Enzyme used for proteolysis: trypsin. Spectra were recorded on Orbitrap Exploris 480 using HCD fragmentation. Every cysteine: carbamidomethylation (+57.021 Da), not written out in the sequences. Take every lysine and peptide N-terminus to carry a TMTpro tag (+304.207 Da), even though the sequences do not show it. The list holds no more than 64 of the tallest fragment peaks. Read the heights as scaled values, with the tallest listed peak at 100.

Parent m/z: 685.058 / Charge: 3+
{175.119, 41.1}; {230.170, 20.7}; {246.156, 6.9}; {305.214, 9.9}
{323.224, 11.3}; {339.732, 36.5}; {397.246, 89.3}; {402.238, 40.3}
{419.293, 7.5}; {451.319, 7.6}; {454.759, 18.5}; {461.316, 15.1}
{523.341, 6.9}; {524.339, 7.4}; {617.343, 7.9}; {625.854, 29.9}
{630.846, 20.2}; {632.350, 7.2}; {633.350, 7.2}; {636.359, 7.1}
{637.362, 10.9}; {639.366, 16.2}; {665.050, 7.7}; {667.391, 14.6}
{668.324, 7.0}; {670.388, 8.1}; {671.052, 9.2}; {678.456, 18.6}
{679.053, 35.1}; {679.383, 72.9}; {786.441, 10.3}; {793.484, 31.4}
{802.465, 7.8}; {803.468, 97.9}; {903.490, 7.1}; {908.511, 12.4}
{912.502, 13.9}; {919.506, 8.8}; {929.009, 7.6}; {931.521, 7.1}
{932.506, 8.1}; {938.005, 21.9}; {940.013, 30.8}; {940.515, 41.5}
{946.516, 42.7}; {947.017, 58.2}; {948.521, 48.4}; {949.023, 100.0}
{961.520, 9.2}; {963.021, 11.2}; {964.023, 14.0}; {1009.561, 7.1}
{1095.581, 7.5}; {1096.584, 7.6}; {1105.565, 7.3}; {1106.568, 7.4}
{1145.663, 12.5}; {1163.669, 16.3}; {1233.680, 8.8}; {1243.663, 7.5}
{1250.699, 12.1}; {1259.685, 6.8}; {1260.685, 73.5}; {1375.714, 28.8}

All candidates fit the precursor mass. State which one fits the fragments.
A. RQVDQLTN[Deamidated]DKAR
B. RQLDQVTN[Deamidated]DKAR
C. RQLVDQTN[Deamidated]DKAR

A: RQVDQLTN[Deamidated]DKAR. Matched b and y ions per candidate: 19 for A, 15 for B and 15 for C.

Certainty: 99%
Labelled peaks: 175.119 [y(1)], 246.156 [y(2)], 678.456 [y(3)], 339.732 [y(3)++], 793.484 [y(4)], 397.246 [y(4)++], 908.511 [y(5)], 454.759 [y(5)++], 1009.561 [y(6)], 1250.699 [y(8)], 625.854 [y(8)++], 461.316 [b(1)], 803.468 [b(4)], 402.238 [b(4)++], 931.521 [b(5)], 1145.663 [b(7)], 1260.685 [b(8)], 630.846 [b(8)++], 1375.714 [b(9)], 1233.680 [y(8)-NH3], 617.343 [y(8)-NH3++], 786.441 [b(4)-NH3], 1243.663 [b(8)-NH3], 679.053 [parent-H2O+++], 679.383 [parent-NH3+++], 305.214 [whole tag]